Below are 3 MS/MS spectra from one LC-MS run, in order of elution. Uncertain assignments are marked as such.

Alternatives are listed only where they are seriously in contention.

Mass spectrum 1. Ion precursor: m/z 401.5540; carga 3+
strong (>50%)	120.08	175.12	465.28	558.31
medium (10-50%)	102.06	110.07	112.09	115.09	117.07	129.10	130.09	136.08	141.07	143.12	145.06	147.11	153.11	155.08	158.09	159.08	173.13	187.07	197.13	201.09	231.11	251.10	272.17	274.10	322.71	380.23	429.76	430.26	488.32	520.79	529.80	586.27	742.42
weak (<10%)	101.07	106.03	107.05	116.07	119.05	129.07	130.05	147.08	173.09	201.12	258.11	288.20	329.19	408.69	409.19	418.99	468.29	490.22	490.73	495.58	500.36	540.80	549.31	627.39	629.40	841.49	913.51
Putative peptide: SGEAVDRSLLR 0.99
Annotation: 175.12 (y1), 288.20 (y2), 488.32 (y4), 322.71 (y5++), 380.23 (y6++), 429.76 (y7++), 465.28 (y8++), 529.80 (y9++), 558.31 (y10++), 145.06 (b2), 274.10 (b3), 158.09 (y1-NH3), 627.39 (y5-NH3), 742.42 (y6-NH3), 841.49 (y7-NH3), 520.79 (y9-H2O++), 549.31 (y10-H2O++), 117.07 (a2), 159.08 (internal GE-CO), 173.09 (internal EA-CO), 173.13 (internal SL-CO), 187.07 (internal GE), 201.09 (internal EA), 201.12 (internal SL), 258.11 (internal GEA), 102.06 (imm E), 112.09 (imm R-NH3)

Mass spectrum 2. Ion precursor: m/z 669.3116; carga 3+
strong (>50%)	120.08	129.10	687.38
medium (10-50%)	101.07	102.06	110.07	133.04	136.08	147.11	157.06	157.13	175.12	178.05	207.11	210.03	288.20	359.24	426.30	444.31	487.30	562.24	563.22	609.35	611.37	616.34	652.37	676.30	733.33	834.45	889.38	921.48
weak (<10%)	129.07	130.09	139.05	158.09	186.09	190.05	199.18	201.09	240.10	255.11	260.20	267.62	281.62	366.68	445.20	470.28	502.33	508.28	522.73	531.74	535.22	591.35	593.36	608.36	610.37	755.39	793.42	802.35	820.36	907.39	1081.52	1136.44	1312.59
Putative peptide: QGQEHIGSSC(cam)SFAEQALR as its M+1 isotope 0.90
Annotation: 175.12 (y1), 288.20 (y2), 359.24 (y3), 487.30 (y4), 616.34 (y5), 687.38 (y6), 834.45 (y7), 921.48 (y8), 1081.52 (y9), 1312.59 (y12), 186.09 (b2), 470.28 (y4-NH3), 562.24 (b5-H2O), 563.22 (b5-NH3), 281.62 (b5-H2O++), 676.30 (b6-NH3), 733.33 (b7-NH3), 366.68 (b7-H2O++), 820.36 (b8-NH3), 907.39 (b9-NH3), 101.07 (a1), 158.09 (a2), 201.09 (internal AE), 102.06 (imm E), 110.07 (imm H), 120.08 (imm F), 133.04 (imm C(cam))

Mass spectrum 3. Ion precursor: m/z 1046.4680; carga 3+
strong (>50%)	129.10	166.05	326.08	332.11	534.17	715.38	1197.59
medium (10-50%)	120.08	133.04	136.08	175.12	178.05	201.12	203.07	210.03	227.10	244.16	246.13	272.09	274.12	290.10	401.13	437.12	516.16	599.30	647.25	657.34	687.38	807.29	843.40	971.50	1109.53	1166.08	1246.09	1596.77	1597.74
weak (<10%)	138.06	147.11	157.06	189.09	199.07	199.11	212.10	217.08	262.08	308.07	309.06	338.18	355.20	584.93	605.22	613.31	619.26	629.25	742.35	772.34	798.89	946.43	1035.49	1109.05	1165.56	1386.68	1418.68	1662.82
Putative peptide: SDSEDIC(cam)LFTKDEPN(deam)STPEKTEQFYR 0.75 / SDSEDIC(cam)LFTKDEPNSTPEKTEQFYR as its M+1 isotope 0.25
Annotation for the leading candidate: 175.12 (y1), 338.18 (y2), 613.31 (y4), 742.35 (y5), 843.40 (y6), 971.50 (y7), 1197.59 (y9), 599.30 (y9++), 1597.74 (y13), 1109.53 (y18++), 1246.09 (y20++), 203.07 (b2), 290.10 (b3), 534.17 (b5), 647.25 (b6), 807.29 (b7), 272.09 (b3-H2O), 401.13 (b4-H2O), 516.16 (b5-H2O), 629.25 (b6-H2O), 619.26 (a6), 189.09 (internal ST), 199.07 (internal SE-H2O), 199.11 (internal TP), 217.08 (internal SE), 227.10 (internal EP), 246.13 (internal IC(cam)-CO), 274.12 (internal IC(cam)), 332.11 (internal DSE), 355.20 (internal PEK), 120.08 (imm F), 133.04 (imm C(cam)), 136.08 (imm Y)

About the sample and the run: The sample was obtained from Homo sapiens. The sample: material: colon tissue; method: LC-MS/MS, Q Exactive HF. Peptides were produced with trypsin as the protease. The peptide ions were fragmented by HCD.